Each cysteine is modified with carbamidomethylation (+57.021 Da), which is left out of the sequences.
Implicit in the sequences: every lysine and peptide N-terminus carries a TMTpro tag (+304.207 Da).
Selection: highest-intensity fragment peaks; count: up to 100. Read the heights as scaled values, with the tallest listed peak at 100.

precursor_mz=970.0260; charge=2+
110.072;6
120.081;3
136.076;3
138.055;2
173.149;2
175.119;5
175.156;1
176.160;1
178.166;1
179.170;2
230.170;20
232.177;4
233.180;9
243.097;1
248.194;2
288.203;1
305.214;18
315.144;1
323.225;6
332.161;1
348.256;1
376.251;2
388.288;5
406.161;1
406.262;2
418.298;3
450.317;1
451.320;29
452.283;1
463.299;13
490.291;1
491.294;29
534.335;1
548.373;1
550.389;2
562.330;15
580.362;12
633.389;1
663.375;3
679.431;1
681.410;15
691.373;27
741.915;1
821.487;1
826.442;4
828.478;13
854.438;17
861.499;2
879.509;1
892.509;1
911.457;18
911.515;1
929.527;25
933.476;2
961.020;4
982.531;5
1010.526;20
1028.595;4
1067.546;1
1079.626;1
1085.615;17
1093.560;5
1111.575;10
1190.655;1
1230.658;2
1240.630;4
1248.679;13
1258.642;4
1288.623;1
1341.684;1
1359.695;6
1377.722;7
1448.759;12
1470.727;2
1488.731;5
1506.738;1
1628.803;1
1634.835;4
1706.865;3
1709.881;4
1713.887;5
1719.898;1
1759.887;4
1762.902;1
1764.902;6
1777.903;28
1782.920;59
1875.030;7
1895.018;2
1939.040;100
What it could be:
  WAEYGVTFTEK | secure, 99%
Precursor mass error: -0.5 ppm
Intensity explained: 67%
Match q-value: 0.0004
Protein: Non-selective voltage-gated ion channel VDAC2 (VDAC2, A0A9F2WI89)
Location: 78-88
Protein's organism: Python bivittatus
Measured neutral mass: 1938.037 Da
Annotation:
| m/z | ion |
|---|---|
| 451.32 | y1 |
| 580.36 | y2 |
| 681.41 | y3 |
| 828.48 | y4 |
| 929.53 | y5 |
| 1028.60 | y6 |
| 1085.62 | y7 |
| 1248.68 | y8 |
| 1377.72 | y9 |
| 1448.76 | y10 |
| 491.29 | b1 |
| 562.33 | b2 |
| 691.37 | b3 |
| 854.44 | b4 |
| 911.46 | b5 |
| 1010.53 | b6 |
| 1111.58 | b7 |
| 1258.64 | b8 |
| 1359.70 | b9 |
| 1488.73 | b10 |
| 911.52 | y5-18 |
| 1230.66 | y8-18 |
| 1093.56 | b7-18 |
| 1240.63 | b8-18 |
| 1341.68 | b9-18 |
| 1470.73 | b10-18 |
| 463.30 | a1 |
| 534.34 | a2 |
| 663.38 | a3 |
| 826.44 | a4 |
| 982.53 | a6 |
| 961.02 | p-18^2 |
| 1939.04 | p |
| 120.08 | imm(F) |
| 136.08 | imm(Y) |
| 305.21 | intact tag |

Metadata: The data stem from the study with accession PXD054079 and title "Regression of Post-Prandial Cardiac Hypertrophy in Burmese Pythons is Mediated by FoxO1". The material is from Python bivittatus. Conditions of this sample: material: heart ventricle tissue; mixed: pooled feeding timepoints (TMT multiplex). Digestion of the proteins employed trypsin. Acquired on Q Exactive HF-X. Fragment peaks have been charge-reduced to 1+ wherever their charge could be determined.